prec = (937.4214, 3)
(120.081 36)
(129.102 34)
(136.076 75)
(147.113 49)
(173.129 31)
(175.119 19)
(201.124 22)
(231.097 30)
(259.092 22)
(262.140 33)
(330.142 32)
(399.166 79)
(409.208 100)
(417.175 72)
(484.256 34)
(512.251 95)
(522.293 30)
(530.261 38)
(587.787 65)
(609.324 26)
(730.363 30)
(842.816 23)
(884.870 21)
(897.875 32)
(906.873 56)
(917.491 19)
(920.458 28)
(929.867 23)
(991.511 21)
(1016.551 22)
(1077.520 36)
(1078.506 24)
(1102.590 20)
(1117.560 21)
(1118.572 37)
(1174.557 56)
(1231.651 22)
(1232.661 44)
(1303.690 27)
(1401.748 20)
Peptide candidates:
  AATPFSDSWYYPSYPPSYPGTWNR (60%)
Observed mass: 2809.242 Da
Annotation:
175.119	y1
730.363	y6
1077.520	y9
1174.557	y10
587.787	y10²⁺
120.081	imm. F
136.076	imm. Y

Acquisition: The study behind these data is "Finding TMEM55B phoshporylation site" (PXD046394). Material from Homo sapiens was analysed. GFP-Trap immunoprecipitation from U2OS lysates, SDS-PAGE, and excision of gel bands. Proteins were reduced with TCEP, alkylated with chloroacetamide and digested with chymotrypsin. Analysed by nanoLC on an Orbitrap Fusion Lumos; phosphosites scored with Mascot/ptmRS. The sample: strain: U2OS; material: cells; genotype: TMEM55B wild type-GFP expression (adenovirus); treatment: sodium arsenite; dose: 300 µM; time: 2 h; extract: GFP pull-down, gel band, chymotrypsin digest. Spectra from Orbitrap Fusion Lumos, fragmentation method HCD.